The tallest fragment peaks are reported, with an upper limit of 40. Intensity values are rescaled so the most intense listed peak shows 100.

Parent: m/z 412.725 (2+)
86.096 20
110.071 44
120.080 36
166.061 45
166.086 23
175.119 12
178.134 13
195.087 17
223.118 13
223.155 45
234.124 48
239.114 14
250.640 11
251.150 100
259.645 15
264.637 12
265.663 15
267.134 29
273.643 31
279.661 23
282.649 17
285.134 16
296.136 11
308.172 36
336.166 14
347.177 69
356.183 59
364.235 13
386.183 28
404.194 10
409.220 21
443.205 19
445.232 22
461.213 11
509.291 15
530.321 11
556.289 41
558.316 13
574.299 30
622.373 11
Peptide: LHLGHTF - 99%
Theoretical neutral mass: 823.4341 Da
Intensity explained: 72%
Bonds covered: 6 of 6
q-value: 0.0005
Source protein: Leucine--tRNA ligase, cytoplasmic (LARS1, Q9P2J5)
Cleavage: one end was not made by the enzyme
Residues the ladder does not order: none
Assignments:
86.096  Imm-L/I
110.071  Imm-H
120.080  Imm-F
166.086  y1
195.087  internal GH
223.155  a2
239.114  internal HT
251.150  b2
267.134  y2
279.661  b5²⁺
296.136  internal GHT
308.172  internal HLG
347.177  y6-H2O²⁺
356.183  y6²⁺
364.235  b3
386.183  y3-H2O
404.194  y3
409.220  internal LGHT
443.205  y4-H2O
445.232  internal HLGH
461.213  y4
530.321  a5
556.289  y5-H2O
558.316  b5
574.299  y5

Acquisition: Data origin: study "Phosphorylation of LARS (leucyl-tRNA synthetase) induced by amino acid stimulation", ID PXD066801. The sample is from Homo sapiens. Conditions of this sample: strain: HEK293T; material: cells; genotype: overexpression of FLAG-tagged LARS; extract: anti-FLAG affinity purification, in-gel digest of LARS band. Enzyme: trypsin. Measured on Orbitrap Eclipse.